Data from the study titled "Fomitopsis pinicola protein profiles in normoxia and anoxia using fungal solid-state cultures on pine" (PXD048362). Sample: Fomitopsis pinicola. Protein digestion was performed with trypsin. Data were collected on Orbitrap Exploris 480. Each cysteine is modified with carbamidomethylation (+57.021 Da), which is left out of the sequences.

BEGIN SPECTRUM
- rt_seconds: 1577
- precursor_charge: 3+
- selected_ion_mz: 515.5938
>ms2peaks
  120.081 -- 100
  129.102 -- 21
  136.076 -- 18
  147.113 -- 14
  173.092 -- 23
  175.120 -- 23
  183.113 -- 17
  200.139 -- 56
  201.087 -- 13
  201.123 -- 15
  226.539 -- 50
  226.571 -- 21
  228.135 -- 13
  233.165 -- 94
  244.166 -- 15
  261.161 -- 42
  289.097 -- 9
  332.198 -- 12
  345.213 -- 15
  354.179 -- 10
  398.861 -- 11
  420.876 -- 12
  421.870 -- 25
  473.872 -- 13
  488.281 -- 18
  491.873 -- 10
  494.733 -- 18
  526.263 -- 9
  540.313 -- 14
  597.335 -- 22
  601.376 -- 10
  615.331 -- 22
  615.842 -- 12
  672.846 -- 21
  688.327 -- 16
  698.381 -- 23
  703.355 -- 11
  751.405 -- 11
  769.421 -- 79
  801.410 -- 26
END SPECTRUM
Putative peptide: AEDTRQDQIEALR (90%)
Modifications: none
Chemical formula: C62H105N21O25
Calculated monoisotopic mass: 1543.7590 Da
Precursor error: +0.3 ppm
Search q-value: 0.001
From protein: Shr3 amino acid permease chaperone (FOMPIDRAFT_1023502, S8E8I3)
Residues: 116-128
Peak identities: 175.120 y1; 488.281 y4; 615.331 y10++; 672.846 y11++; 201.087 b2; 173.092 a2
Likely also present: FLATGPAQPK [z=2] - 147.113 y1; 244.166 y2; 261.161 b2; 332.198 b3; 540.313 y5; 597.335 y6; 698.381 y7; 769.421 y8